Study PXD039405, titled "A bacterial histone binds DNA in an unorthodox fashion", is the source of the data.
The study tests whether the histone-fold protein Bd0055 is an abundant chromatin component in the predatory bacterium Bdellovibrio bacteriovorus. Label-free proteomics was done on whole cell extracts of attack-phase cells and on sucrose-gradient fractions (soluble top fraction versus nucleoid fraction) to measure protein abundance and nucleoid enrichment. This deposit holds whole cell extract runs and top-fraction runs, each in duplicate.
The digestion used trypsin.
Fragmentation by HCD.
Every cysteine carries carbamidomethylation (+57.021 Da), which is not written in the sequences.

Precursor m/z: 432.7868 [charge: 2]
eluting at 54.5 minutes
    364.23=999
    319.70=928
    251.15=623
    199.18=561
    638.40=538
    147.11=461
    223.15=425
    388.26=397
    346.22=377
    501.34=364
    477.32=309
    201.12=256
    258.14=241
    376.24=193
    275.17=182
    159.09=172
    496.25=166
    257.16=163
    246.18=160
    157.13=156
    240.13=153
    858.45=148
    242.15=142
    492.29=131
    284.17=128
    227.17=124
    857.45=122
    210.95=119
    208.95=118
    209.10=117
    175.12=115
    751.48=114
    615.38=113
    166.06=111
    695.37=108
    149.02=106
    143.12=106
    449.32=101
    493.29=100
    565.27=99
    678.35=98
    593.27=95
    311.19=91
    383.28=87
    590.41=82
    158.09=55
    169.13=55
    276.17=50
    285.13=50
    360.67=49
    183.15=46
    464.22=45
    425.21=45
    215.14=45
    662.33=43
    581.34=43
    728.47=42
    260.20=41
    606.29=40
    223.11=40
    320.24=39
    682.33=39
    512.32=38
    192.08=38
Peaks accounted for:
364.23 → b3
319.70 → y5^2+
251.15 → internal LH
199.18 → a2
638.40 → y5
147.11 → y1
223.15 → internal LH-28
388.26 → y3
346.22 → b3-18
501.34 → y4
477.32 → b4
258.14 → y2-17
376.24 → y6^2+
275.17 → y2
257.16 → y2-18
242.15 → internal IQ
492.29 → internal HIIQ
227.17 → b2
751.48 → y6
449.32 → a4
311.19 → y5-17^2+
590.41 → b5
Possible sequences:
- LLHIIQK: confident
Modifications: none; Formula: C41H73N11O9; Monoisotopic mass: 863.5593 Da; Bonds covered: 6 of 6; Observed mass: 863.559 Da; Order not fixed by the main ion series: none